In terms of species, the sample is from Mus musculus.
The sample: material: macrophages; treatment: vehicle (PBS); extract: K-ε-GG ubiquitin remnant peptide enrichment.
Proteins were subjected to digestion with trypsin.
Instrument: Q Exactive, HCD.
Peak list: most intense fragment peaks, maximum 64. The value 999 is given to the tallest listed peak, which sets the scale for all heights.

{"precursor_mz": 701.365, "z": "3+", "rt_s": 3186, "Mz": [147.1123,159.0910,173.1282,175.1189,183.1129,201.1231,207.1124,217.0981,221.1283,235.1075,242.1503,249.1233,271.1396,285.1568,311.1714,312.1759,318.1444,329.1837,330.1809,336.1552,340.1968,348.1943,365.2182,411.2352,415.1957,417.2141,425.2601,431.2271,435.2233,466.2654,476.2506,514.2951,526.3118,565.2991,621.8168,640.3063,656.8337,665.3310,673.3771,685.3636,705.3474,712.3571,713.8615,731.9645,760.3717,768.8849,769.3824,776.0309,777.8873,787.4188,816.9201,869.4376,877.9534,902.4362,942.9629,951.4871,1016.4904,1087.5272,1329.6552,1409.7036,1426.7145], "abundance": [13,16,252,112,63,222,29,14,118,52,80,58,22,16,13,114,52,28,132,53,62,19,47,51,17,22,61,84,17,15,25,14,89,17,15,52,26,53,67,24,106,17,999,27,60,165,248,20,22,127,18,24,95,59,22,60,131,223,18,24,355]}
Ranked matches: {"VTFSLQPK(+114.04)ANDNFTIHR": "99%"}
Mods: a diglycine remnant of ubiquitin on K8 | Elemental formula: C93H144N28O28 | Calculated mass: 2101.0705 Da | Matched intensity: 91% | Bonds covered: 15 of 16 | Organism: Mus musculus
Matched peaks: 173.1282 [a(2)] | 175.1189 [y(1)] | 183.1129 [b(2)-H2O] | 201.1231 [b(2)] | 207.1124 [int(FS-CO)] | 217.0981 [int(FS-H2O)] | 221.1283 [int(TF-CO)] | 235.1075 [int(FS)] | 242.1503 [int(LQ)] | 249.1233 [int(TF)] | 311.1714 [int(SLQ-H2O)] | 312.1759 [y(2)] | 318.1444 [int(TFS-H2O)] | 329.1837 [int(SLQ)] | 330.1809 [b(3)-H2O] | 336.1552 [int(TFS)] | 340.1968 [int(PK(+114.04))] | 348.1943 [b(3)] | 411.2352 [int(PK(+114.04)A)] | 417.2141 [b(4)-H2O] | 425.2601 [y(3)] | 435.2233 [b(4)] | 476.2506 [int(FSLQ)] | 526.3118 [y(4)] | 640.3063 [int(PK(+114.04)AND)] | 656.8337 [y(10)-NH3(2+)] | 665.3310 [y(10)(2+)] | 673.3771 [y(5)] | 705.3474 [y(11)-NH3(2+)] | 713.8615 [y(11)(2+)] | 768.8849 [y(12)-H2O(2+)] | 769.3824 [y(12)-NH3(2+)] | 777.8873 [y(12)(2+)] | 787.4188 [y(6)] | 869.4376 [y(14)-NH3(2+)] | 877.9534 [y(14)(2+)] | 902.4362 [y(7)] | 942.9629 [y(15)-NH3(2+)] | 951.4871 [y(15)(2+)] | 1016.4904 [y(8)] | 1087.5272 [y(9)] | 1329.6552 [y(10)] | 1409.7036 [y(11)-NH3] | 1426.7145 [y(11)]